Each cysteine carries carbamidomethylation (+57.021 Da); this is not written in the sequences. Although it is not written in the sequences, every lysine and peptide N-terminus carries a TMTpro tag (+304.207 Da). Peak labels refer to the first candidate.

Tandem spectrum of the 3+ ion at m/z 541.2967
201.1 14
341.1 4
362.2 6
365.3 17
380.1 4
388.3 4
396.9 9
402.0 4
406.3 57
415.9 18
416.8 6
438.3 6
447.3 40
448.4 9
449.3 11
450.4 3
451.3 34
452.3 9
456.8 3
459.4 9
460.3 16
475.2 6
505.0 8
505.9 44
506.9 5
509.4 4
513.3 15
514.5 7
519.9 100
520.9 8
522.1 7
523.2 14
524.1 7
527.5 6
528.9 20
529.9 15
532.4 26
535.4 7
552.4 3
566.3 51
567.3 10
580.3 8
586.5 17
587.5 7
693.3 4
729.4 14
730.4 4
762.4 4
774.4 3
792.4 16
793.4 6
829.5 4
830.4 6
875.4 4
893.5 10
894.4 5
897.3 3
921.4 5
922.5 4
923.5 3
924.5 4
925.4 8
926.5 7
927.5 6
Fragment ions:
451.3 y1 +K
566.3 y2 +D
729.4 y3 +Y
365.3 y3++
830.4 y4 +T
415.9 y4++
693.3 b3 +VCE
792.4 b4 +V
396.9 b4++
893.5 b5 +T
447.3 b5++
528.9 b6++ +Y
586.5 b7++ +D
774.4 b4-H2O
875.4 b5-H2O
519.9 b6-H2O++
452.3 y1 isotope
567.3 y2 isotope
730.4 y3 isotope
793.4 b4 isotope
894.4 b5 isotope
Peptide candidates:
1. VCEVTYDK (almost certain)
Mods: only the fixed ones | Molecular formula: C59[13C]14H118N12[15N]4O22S | Mass error: +0.3 ppm | Matched intensity: 50% | Bond coverage: 5 of 7 | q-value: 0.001 | Source protein: Protein tyrosine phosphatase type IVA 3 (PTP4A3, O75365) | Location: 48-55 | Protein's organism: Homo sapiens | Precursor neutral mass: 1620.868 Da

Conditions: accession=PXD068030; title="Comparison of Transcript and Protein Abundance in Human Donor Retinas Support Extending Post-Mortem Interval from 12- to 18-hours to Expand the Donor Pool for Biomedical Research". The analysed material came from Homo sapiens. Experimental condition: material: retina (macular punch inferior to fovea); mixed in multiplex: post-mortem interval 12 h and 18 h, 7 donors; fraction: high pH fraction 22% acetonitrile. Protease used: trypsin. Fragmentation was carried out by CID, with Orbitrap Eclipse as the instrument. Fragment masses are of low resolution, good to about 0.5 m/z.